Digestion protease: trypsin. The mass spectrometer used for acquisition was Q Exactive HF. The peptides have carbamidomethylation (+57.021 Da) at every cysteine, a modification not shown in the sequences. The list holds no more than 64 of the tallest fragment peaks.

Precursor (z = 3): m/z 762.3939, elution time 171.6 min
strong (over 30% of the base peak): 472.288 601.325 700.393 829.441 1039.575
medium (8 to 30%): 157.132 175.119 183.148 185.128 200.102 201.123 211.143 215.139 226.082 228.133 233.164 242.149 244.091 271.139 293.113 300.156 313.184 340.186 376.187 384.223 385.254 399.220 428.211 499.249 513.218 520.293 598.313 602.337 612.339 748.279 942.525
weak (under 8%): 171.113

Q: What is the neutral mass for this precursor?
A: 2284.160 Da [(m/z − 1.00728) × 3].

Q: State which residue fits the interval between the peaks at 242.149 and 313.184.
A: The two peaks differ by 71.035; this matches alanine (A), residue mass 71.037.

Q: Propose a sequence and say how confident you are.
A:
#1 IAGAALDVYENEPLEVESPLR - firm, 99%

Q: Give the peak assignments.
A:
157.132 → a2
175.119 → y1
183.148 → internal-PL-CO
185.128 → b2
200.102 → internal-AGA
211.143 → internal-PL
226.082 → internal-EN-H2O
228.133 → y4-NH3 2+
242.149 → b3
244.091 → internal-EN
271.139 → internal-AGAA
293.113 → internal-YE
300.156 → internal-ALD
313.184 → b4
340.186 → internal-EPL
384.223 → b5
385.254 → y3
399.220 → internal-ALDV
472.288 → y4
520.293 → y9 2+
601.325 → y5
612.339 → b7
700.393 → y6
829.441 → y7
942.525 → y8
1039.575 → y9

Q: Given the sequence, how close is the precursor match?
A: The calculated value is m/z 762.3935, and the resulting error is +0.5 ppm.

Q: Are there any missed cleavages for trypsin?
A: No.